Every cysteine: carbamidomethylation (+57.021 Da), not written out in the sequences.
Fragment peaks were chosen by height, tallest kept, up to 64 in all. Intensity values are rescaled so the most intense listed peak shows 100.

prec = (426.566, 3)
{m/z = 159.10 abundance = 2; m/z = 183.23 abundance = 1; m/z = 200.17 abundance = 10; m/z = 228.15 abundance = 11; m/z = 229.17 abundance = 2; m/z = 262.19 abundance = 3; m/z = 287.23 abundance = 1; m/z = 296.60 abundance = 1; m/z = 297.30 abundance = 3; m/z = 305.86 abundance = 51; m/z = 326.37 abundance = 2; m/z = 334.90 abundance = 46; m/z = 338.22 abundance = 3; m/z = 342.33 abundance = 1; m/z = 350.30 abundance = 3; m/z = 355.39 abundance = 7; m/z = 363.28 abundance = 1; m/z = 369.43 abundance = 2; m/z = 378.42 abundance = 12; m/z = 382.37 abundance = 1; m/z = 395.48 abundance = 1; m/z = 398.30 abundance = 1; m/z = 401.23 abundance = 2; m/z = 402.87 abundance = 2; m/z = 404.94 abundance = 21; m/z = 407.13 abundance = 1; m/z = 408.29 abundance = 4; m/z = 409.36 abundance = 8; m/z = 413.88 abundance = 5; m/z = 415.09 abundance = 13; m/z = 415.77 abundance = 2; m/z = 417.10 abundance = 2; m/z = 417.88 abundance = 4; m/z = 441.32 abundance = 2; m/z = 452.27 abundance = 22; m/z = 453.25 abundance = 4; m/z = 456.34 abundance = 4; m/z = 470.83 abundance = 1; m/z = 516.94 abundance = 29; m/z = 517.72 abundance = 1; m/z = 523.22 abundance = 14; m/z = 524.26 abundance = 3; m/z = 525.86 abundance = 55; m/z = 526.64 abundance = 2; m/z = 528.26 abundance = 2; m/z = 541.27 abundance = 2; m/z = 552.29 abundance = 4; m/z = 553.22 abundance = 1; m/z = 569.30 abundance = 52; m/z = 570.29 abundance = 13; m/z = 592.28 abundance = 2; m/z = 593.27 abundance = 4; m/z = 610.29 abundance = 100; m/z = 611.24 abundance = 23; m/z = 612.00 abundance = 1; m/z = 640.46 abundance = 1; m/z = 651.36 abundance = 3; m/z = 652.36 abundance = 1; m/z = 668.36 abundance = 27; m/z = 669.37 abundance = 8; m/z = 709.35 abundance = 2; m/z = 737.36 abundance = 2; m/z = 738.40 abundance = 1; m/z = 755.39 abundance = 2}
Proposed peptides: {"NILDIVSANYR": "99%"}
Mods: none
Calculated monoisotopic mass: 1276.6776 Da
Matched intensity: 87%
Backbone bonds with an ion: 7 of 10
Precursor neutral mass: 1276.676 Da
Order not fixed by the main ion series: N1-I2, L3-D4, Y10-R11
Identified fragments: 200.17 [a2], 228.15 [b2], 262.19 [y4²⁺], 305.86 [y5²⁺], 334.90 [b6²⁺], 338.22 [y2], 355.39 [y6²⁺], 378.42 [b7²⁺], 404.94 [b8-H2O²⁺], 413.88 [b8²⁺], 452.27 [y3], 453.25 [y3 13C], 456.34 [b4], 516.94 [y9-H2O²⁺], 523.22 [y4], 524.26 [y4 13C], 525.86 [y9²⁺], 569.30 [b5], 570.29 [b5 13C], 592.28 [y5-H2O], 593.27 [y5-NH3], 610.29 [y5], 611.24 [y5 13C], 651.36 [b6-NH3], 652.36 [b6-NH3 13C], 668.36 [b6], 669.37 [b6 13C], 709.35 [y6], 737.36 [b7-H2O], 738.40 [b7-H2O 13C], 755.39 [b7]

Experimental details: The sample was taken from Magallana gigas. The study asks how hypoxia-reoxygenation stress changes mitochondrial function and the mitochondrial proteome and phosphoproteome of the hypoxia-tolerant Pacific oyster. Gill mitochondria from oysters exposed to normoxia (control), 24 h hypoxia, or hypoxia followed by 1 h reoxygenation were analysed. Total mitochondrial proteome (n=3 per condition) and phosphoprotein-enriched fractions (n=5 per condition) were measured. Proteolysis was carried out with trypsin. Tandem mass spectra were obtained by CID. The fragment scans are low resolution (about ±0.5 m/z).